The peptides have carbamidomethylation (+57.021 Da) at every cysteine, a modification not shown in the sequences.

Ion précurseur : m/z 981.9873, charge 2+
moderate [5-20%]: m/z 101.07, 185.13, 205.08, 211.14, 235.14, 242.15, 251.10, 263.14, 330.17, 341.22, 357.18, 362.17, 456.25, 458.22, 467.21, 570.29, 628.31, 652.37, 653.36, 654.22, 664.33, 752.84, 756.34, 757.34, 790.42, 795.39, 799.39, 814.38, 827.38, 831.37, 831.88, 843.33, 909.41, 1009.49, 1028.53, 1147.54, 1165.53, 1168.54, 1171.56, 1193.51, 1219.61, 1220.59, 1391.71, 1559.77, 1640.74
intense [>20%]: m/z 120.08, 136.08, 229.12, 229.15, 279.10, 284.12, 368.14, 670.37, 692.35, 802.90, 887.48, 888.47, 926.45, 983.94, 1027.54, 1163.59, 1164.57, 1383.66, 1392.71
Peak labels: y2 at 205.08; y3 at 368.14; y4 at 467.21; b2 at 185.13; b6 at 570.29; b8 at 756.34; b9 at 827.38; b10 at 926.45; b15 at 1383.66; b10-NH3 at 909.41; b11-H2O at 1009.49; a9 at 799.39; imm(Y) at 136.08
Candidate peptides:
  AIAANEADAVTLDAGLVYDA, probability 90%
Modified residues: none; Calculated mass: 1961.9582 Da; Error: +0.9 ppm; Backbone bonds with an ion: 9 of 19; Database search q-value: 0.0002; From protein: Serotransferrin (TF, P02787); Measured neutral mass: 1961.960 Da

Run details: This sample is of Homo sapiens origin. The sample: material: tracheal aspirate; clinical group: intubated premature infant with lung injury. Enzyme: trypsin. Spectra from Q Exactive, fragmentation method HCD.